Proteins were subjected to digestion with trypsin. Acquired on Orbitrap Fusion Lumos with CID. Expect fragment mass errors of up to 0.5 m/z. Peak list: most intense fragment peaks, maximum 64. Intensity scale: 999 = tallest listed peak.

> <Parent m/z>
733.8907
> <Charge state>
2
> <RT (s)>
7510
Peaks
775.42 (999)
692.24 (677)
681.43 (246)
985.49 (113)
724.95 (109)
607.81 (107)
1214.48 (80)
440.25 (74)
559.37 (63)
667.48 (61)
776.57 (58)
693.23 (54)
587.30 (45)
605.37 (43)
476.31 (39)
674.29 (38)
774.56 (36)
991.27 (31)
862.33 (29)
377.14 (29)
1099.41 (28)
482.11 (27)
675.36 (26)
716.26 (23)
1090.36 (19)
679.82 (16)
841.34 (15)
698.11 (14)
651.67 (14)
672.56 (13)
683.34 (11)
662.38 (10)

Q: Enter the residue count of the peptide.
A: 11 residues in total.

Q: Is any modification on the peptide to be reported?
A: Yes. What should be reported: a TMT 6/10/11-plex tag on the N-terminus.

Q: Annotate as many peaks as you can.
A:
377.14 b1
476.31 b2
482.11 y4
587.30 b3-H2O
605.37 b3
662.38 b4
674.29 y6-H2O
692.24 y6
693.23 y6 13C
724.95 parent-H2O++
775.42 b5
776.57 b5 13C
862.33 y8
985.49 b7
991.27 y9
1099.41 b8
1214.48 b9

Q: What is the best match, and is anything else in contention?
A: (+229.16)-FVEGLPINDFS 0.99

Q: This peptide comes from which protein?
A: Malate dehydrogenase, cytoplasmic (Mdh1, P14152), residues 299 to 309.

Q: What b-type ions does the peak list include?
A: b1, b2, b3, b4, b5, b7, b8 and b9.

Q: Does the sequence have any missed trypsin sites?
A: No missed cleavages.

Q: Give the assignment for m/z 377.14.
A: m/z 377.14 corresponds to b1, i.e. the first residue (F), charge 1+.